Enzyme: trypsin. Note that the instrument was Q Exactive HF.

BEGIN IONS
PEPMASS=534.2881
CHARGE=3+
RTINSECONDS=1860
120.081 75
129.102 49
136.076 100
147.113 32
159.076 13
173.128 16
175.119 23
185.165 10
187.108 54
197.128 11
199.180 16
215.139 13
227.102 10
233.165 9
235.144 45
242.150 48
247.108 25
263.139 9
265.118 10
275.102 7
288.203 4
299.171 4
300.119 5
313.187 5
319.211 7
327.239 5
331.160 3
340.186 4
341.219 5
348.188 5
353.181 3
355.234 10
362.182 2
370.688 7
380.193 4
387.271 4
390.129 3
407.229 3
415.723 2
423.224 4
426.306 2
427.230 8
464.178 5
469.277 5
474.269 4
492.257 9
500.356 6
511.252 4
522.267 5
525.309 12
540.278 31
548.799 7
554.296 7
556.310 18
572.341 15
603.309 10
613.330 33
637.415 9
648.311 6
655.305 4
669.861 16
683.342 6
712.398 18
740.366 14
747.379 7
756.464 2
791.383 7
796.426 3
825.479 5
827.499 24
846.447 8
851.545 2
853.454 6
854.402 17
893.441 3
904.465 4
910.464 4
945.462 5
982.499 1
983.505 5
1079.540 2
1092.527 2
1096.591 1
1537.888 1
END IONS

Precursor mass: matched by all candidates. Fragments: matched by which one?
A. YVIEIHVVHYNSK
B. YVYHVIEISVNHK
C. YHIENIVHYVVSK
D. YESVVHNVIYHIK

Candidate A, YVIEIHVVHYNSK.

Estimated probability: 99%
Fragment matches:
ion	m/z
y1-H2O+	129.10
immonium Y	136.08
y1+	147.11
a2+	235.14
b2+	263.14
y3-NH3+	331.16
y3+	348.19
internal EIH-H2O	362.18
internal EIH	380.19
y8++	492.26
y4+	511.25
y9++	548.80
y5+	648.31
y11++	669.86
y6+	747.38
y7+	846.45
y8+	983.51
y9+	1096.59